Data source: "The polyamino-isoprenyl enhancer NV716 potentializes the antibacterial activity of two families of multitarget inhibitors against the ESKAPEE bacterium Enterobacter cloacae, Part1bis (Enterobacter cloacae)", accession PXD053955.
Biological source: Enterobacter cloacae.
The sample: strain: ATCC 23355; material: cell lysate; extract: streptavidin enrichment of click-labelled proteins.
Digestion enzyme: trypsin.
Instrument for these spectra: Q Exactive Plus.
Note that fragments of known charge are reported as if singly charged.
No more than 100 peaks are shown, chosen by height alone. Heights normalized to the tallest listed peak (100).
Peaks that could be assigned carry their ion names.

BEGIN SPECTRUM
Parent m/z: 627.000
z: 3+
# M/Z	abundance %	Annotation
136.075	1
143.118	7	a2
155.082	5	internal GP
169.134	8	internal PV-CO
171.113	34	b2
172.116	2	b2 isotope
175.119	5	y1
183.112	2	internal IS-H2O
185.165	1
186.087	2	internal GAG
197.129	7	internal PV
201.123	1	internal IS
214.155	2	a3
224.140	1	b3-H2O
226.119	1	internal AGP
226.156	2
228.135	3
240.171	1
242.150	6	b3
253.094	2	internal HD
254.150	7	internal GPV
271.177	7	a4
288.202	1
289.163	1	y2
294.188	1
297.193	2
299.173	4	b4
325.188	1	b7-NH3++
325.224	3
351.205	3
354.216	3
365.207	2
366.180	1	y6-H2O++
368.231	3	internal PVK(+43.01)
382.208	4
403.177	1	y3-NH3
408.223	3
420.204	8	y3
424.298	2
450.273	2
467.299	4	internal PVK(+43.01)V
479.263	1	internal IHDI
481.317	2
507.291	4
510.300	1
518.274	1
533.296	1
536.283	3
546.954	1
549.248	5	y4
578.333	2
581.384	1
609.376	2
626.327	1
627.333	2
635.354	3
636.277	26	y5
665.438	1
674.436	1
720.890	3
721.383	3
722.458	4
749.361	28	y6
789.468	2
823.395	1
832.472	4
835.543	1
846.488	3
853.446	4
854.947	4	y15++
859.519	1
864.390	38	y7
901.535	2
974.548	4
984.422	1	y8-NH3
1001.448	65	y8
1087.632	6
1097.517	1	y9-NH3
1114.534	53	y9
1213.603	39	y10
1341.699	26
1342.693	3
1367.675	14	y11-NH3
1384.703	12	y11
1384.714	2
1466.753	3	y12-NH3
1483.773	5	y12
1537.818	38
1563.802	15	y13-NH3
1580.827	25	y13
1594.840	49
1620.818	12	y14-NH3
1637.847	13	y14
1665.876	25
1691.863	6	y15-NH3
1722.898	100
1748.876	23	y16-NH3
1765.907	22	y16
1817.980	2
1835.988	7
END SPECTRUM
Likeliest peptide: IGAGPVK(+43.01)VIHDISEMNR
Assignment confidence: 90%
Molecular formula: C80H135N25O25S; Theoretical neutral mass: 1877.9782 Da; Bonds covered: 16 of 16; Precursor neutral mass: 1877.978 Da